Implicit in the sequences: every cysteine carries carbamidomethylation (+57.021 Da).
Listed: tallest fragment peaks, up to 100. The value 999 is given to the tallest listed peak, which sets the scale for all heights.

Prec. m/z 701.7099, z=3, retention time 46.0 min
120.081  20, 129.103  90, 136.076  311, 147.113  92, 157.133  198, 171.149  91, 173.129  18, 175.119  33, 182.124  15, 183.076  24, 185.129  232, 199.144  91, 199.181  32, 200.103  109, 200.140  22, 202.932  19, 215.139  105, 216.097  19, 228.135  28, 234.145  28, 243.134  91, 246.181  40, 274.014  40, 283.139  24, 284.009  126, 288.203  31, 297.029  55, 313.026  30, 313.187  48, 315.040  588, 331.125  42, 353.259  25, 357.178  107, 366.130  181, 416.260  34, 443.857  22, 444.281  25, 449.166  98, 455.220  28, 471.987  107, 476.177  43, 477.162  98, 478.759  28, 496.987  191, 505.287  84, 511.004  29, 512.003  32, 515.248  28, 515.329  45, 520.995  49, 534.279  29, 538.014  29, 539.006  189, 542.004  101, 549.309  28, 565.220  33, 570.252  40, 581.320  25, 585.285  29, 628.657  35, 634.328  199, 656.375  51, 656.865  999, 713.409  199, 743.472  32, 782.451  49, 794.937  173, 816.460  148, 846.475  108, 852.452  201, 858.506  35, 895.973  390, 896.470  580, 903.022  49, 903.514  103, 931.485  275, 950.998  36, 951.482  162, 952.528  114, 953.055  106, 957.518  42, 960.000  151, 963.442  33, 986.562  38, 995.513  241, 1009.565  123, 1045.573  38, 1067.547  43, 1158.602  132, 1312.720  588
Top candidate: IAQSDYIPTQQDVLRTRV (99%)
Modified residues: none; Theoretical neutral mass: 2102.1120 Da; Precursor error: -2.0 ppm; Matched intensity: 49%; Bonds covered: 10 of 17; Measured neutral mass: 2102.108 Da; Residues whose order the peaks leave open: P8-Q10, V13-V18
Peaks accounted for: 136.08 imm Y; 157.13 a2; 185.13 b2; 200.10 int AQ; 216.10 int QS; 313.19 b3; 331.13 int QSD; 455.22 int PTQQ; 515.25 b5; 549.31 y9-NH3 2+; 570.25 int PTQQD; 656.87 y11 2+; 713.41 y12 2+; 743.47 y6; 794.94 y13 2+; 852.45 y14 2+; 858.51 y7; 895.97 y15 2+; 896.47 y15 2+ iso1; 951.00 y16-H2O 2+; 951.48 y16-NH3 2+; 960.00 y16 2+; 986.56 y8; 995.51 y17 2+; 1312.72 y11

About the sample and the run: Sample source (organism): Homo sapiens. Fragmented by HCD.